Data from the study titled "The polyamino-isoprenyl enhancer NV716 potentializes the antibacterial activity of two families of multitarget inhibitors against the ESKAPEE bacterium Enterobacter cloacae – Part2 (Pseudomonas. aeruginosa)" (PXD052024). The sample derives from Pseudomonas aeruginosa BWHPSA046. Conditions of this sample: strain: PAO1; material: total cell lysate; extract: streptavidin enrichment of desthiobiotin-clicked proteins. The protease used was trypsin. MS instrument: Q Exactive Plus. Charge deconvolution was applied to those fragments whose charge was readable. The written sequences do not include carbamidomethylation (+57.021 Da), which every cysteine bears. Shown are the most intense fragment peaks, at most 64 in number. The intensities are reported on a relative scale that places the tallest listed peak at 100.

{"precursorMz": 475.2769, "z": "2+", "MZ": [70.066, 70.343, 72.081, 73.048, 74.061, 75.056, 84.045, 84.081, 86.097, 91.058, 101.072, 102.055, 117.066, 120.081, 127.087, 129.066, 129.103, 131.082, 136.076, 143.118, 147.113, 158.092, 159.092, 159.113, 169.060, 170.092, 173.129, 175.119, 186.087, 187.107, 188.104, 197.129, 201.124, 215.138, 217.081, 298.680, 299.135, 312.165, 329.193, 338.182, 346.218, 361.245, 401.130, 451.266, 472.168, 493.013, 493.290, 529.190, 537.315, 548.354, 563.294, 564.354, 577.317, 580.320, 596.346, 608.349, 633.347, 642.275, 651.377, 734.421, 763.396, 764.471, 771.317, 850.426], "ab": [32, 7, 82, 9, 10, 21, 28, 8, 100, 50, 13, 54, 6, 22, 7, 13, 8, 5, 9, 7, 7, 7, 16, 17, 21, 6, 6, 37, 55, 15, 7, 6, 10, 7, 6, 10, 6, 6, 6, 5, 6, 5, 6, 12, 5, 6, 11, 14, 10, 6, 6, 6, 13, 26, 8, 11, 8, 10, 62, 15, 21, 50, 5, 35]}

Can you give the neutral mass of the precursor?
948.539 Da, calculated as (m/z − 1.00728) × 2.

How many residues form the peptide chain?
A total of 8 residues.

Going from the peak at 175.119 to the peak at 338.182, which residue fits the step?
The difference is 163.063, which corresponds to tyrosine (Y), residue mass 163.063.

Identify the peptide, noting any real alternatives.
GQLSLIYR
Chance of being right: 99%

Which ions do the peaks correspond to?
84.045  imm. Q-NH3
86.097  imm. L/I
101.072  imm. Q
136.076  imm. Y
158.092  a2
169.060  b2-NH3
175.119  y1
186.087  b2
338.182  y2
451.266  y3
564.354  y4
651.377  y5
764.471  y6

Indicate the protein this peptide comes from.
Helix-turn-helix transcriptional regulator (GNQ48_00755, A0A263PMD8), residues 398 to 405 (shared; other genes: 7).